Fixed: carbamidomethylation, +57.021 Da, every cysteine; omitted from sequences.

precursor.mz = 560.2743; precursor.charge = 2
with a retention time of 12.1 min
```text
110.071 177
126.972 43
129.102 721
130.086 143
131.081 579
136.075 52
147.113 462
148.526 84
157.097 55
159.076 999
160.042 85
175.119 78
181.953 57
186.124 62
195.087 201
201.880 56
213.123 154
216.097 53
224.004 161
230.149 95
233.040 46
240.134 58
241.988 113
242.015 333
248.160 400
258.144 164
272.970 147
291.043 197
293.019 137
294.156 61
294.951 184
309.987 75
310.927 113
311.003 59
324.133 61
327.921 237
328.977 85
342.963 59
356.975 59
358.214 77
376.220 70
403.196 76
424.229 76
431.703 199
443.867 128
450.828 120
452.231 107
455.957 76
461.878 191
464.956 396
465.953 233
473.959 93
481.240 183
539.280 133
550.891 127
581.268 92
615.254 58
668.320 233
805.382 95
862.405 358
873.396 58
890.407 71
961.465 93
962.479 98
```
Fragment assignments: y1 = 147.113 | y2 = 248.160 | y3 = 376.220 | y4 = 539.280 | y5 = 668.320 | y6 = 805.382 | y6++ = 403.196 | y7 = 862.405 | y7++ = 431.703 | y8 = 961.465 | y8++ = 481.240 | b2 = 159.076 | b3 = 258.144 | b5 = 452.231 | b6 = 581.268 | y1-H2O = 129.102 | y1-NH3 = 130.086 | y3-H2O = 358.214 | b3-H2O = 240.134 | a2 = 131.081 | a3 = 230.149 | a5 = 424.229 | int VG = 157.097 | int GH = 195.087 | int VGH = 294.156 | int GHE = 324.133 | immonium H = 110.071 | immonium Y = 136.075
ID: SAVGHEYQTK
P(correct): 0.99
Modifications: none
Formula: C48H74N14O17
Calculated mass: 1118.5356 Da
Error: -1.4 ppm
Intensity explained: 58%
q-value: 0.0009
Neutral mass: 1118.534 Da

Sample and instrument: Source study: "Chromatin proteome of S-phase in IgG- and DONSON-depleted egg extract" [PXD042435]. Sample from Xenopus laevis. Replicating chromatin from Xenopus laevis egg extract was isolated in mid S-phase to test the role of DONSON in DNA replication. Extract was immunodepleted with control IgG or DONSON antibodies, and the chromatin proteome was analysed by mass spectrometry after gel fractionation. Sample details: material: egg extract replicating chromatin; fraction: band 08. Proteins were subjected to digestion with trypsin. The measurements were made on Orbitrap Fusion Lumos.